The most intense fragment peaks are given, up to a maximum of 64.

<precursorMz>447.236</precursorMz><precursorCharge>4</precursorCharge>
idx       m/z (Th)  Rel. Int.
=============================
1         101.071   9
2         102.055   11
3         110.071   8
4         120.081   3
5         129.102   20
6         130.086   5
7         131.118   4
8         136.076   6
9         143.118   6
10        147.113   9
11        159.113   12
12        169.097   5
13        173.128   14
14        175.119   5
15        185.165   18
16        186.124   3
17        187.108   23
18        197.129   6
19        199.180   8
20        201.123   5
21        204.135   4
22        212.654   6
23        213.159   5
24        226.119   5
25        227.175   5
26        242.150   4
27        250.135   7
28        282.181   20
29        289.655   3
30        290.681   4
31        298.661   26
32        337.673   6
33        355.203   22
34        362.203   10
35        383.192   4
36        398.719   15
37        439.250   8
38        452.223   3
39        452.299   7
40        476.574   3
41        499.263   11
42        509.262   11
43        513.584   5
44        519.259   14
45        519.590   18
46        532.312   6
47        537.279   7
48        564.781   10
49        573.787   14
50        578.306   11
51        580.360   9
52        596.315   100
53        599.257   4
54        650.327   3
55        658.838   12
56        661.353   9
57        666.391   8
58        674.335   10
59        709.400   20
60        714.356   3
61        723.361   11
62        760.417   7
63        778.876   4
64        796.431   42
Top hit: VLQEGIETNKHNFTR (99%)
PTMs: none
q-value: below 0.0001
Precursor neutral mass: 1784.915 Da
Order taken from the database: V1-L2, G5-I6, T8-K10, N12-T14
Fragment ions: [(101.071, "imm(Q)"), (102.055, "imm(E)"), (110.071, "imm(H)"), (120.081, "imm(F)"), (175.119, "y1"), (185.165, "a2"), (213.159, "b2"), (337.673, "y5++"), (509.262, "y8++"), (537.279, "y4"), (564.781, "y9-H2O++"), (573.787, "y9++"), (650.327, "y11-NH3++"), (658.838, "y11++"), (674.335, "y5"), (714.356, "y12-H2O++"), (723.361, "y12++"), (778.876, "y13-NH3++")]
Another precursor seems to contribute: VRPVQVEGQSLK, 3+, precursor 447.26. Ions: y1 147.113, b4 452.299, y5 532.312, b5 580.360, y6 661.353, y7 760.417

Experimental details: Proteins were cut into peptides with trypsin. Fragment spectra were generated by HCD and measured on Orbitrap Exploris 480.